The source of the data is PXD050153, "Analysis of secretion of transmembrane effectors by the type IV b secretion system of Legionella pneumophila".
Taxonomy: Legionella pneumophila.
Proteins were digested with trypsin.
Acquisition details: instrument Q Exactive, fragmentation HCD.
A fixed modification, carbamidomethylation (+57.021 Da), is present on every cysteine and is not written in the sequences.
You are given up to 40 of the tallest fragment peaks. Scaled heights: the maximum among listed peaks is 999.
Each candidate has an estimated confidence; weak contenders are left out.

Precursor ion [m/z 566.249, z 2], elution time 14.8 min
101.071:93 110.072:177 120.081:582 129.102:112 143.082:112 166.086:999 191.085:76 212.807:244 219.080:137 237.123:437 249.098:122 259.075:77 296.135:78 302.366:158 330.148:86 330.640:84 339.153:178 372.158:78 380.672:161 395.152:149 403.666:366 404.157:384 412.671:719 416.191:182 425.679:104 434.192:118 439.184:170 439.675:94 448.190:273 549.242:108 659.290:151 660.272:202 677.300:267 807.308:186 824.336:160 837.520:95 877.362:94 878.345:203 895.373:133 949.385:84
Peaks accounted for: 166.086 y1, 412.671 b7²⁺, 120.081 immonium F, 237.123 y2, 404.157 b7-NH3²⁺, 403.666 b7-H2O²⁺, 448.190 b8²⁺, 677.300 b6, 878.345 b8-NH3, 660.272 b6-NH3, 807.308 b7-NH3, 339.153 b6²⁺, 110.072 immonium H, 439.184 b8-H2O²⁺, 824.336 b7, 659.290 b6-H2O, 219.080 internal M(+15.99)A, 895.373 b8, 249.098 b2-NH3, 143.082 internal AA, 549.242 b5, 439.675 b8-NH3²⁺, 877.362 b8-H2O, 101.071 a1, 330.148 b6-H2O²⁺, 330.640 b6-NH3²⁺, 949.385 b9-NH3, 191.085 internal M(+15.99)A-CO
Proposed sequence: QHGPEQM(+15.99)AAF 99%
Modifications: oxidation on M7 | Bond coverage: 5 of 9 | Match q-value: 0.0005 | Observed mass: 1130.483 Da | Specificity: one end was not made by the enzyme | Order taken from the database: Q1-E5